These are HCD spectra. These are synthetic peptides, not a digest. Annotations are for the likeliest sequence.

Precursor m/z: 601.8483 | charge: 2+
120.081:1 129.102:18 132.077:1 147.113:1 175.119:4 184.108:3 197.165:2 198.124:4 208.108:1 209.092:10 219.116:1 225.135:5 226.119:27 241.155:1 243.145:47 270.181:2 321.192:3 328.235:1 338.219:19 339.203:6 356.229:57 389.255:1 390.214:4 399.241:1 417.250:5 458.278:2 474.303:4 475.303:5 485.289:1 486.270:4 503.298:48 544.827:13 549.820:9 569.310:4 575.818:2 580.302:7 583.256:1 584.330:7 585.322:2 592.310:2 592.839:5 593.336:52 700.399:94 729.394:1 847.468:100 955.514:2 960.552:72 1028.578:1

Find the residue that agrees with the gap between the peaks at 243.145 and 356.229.
The residue mass of leucine or isoleucine (L/I) is 113.084, which matches the gap of 113.084.

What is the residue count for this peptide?
Number of residues: 10.

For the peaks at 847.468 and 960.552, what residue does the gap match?
The step is 113.084; leucine or isoleucine (L/I) has residue mass 113.084 and matches it.

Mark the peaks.
175.12 -> y1+; 474.30 -> y4+; 700.40 -> y6+; 847.47 -> y7+; 960.55 -> y8+; 544.83 -> y9++; 243.15 -> b2+; 356.23 -> b3+; 503.30 -> b4+; 729.39 -> b6+; 1028.58 -> b9+; 225.14 -> b2-H2O+; 226.12 -> b2-NH3+; 338.22 -> b3-H2O+; 339.20 -> b3-NH3+; 485.29 -> b4-H2O+; 486.27 -> b4-NH3+; 328.24 -> a3+; 475.30 -> a4+; 592.84 -> precursor-H2O++; 593.34 -> precursor-NH3++; 389.26 -> int KLF; 120.08 -> imm(F)

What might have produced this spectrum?
NKLFPESVIR
Conf.: confident

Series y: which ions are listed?
y1, y4, y6, y7, y8 and y9.

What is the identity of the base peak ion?
m/z 847.468 corresponds to y7+, i.e. the last 7 residues (FPESVIR), charge 1+.

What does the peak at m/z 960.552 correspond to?
m/z 960.552 is assigned as y8+, that is, the last 8 residues (LFPESVIR), charge 1+.

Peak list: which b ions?
b2, b3, b4, b6 and b9.